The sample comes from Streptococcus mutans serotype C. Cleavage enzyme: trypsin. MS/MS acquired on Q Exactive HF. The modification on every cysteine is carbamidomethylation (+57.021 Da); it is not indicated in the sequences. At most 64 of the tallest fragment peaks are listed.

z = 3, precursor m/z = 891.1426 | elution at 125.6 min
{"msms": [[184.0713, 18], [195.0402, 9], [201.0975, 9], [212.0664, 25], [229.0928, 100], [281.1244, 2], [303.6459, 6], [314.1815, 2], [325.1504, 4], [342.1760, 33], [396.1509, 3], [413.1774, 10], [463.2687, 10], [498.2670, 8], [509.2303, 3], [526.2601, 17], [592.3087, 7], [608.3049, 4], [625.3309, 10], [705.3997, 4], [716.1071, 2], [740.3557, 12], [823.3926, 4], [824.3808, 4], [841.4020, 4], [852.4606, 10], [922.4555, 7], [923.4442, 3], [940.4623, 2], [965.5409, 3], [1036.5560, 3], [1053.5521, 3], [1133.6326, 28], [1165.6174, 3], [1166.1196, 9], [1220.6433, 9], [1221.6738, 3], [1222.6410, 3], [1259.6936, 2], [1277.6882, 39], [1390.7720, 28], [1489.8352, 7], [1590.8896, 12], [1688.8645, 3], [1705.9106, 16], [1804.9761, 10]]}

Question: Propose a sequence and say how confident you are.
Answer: NNIPSNNLVDTVIGSPALFLEGMKK (confidence 0.99)

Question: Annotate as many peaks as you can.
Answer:
a2 201.0975
b2-NH3 212.0664
b2 229.0928
a3 314.1815
b3-NH3 325.1504
b3 342.1760
internal PSNN 413.1774
y4 463.2687
a5 498.2670
b5-NH3 509.2303
b5 526.2601
y5 592.3087
internal PSNNLV 625.3309
y6 705.3997
y7 852.4606
y8 965.5409
y10 1133.6326
y22 2+ 1165.6174
y12 1277.6882
y13 1390.7720
y14 1489.8352
y15 1590.8896
b17-H2O 1688.8645
y16 1705.9106
y17 1804.9761

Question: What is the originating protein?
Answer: Triosephosphate isomerase (tpiA, P72484), residues 29 to 53.

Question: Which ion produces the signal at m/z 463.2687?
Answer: Assignment for m/z 463.2687: y4, i.e. the last 4 residues (GMKK), charge 1+.